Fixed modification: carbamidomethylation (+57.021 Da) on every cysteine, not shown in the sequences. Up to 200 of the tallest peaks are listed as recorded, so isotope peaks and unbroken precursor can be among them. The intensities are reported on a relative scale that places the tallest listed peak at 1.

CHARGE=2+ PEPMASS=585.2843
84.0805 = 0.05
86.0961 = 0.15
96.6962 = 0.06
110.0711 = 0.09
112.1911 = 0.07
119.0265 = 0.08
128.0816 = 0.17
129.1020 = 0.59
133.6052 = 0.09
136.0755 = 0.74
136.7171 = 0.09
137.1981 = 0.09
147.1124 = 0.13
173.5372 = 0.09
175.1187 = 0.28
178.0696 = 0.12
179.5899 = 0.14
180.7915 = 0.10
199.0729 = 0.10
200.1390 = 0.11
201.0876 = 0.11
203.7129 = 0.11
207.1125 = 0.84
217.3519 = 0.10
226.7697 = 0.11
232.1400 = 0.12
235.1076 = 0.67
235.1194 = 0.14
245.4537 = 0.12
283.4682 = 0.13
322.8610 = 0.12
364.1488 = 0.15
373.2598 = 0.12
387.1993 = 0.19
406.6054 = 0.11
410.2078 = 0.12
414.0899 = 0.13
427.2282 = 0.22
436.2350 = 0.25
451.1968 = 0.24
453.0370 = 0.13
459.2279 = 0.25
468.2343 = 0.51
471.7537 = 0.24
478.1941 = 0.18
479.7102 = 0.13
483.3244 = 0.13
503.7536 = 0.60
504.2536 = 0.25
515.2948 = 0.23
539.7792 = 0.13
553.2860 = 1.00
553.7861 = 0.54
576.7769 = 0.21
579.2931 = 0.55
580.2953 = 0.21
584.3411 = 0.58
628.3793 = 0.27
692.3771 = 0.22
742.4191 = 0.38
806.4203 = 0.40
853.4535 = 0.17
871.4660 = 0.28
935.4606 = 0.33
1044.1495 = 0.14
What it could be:
#1 YAENIKM(+15.99)ER (confidence 99%)
Modifications: oxidation on M7
Formula: C49H80N14O17S
Calculated monoisotopic mass: 1168.5547 Da
Error: -0.5 ppm
Intensity explained: 67%
Bond coverage: 7 of 8
Ions assigned: 553.2860 is precursor-CH4SO^2, 207.1125 is a2, 136.0755 is Imm-Y, 235.1076 is b2, 503.7536 is y8^2, 579.2931 is y4, 553.7861 is precursor-CH4SO^2 iso1, 468.2343 is y7^2, 806.4203 is y6, 742.4191 is y6-CH4SO, 935.4606 is y7, 871.4660 is y7-CH4SO, 175.1187 is y1, 628.3793 is y5-CH4SO, 436.2350 is y7-CH4SO^2, 504.2536 is y8^2 iso1, 459.2279 is y7-H2O^2, 451.1968 is y3, 471.7537 is y8-CH4SO^2, 515.2948 is y4-CH4SO, 692.3771 is y5, 576.7769 is precursor-NH3^2, 580.2953 is y4 iso1, 387.1993 is y3-CH4SO, 478.1941 is b4, 86.0961 is Imm-L/I, 364.1488 is b3, 201.0876 is internal AE, 84.0805 is Imm-K-NH3

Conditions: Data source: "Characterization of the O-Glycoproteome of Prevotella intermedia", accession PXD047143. Origin (species): Prevotella intermedia ATCC 25611 = DSM 20706. Experimental condition: strain: ATCC 25611. Proteolytic enzyme: trypsin. Which instrument? Orbitrap Fusion Lumos.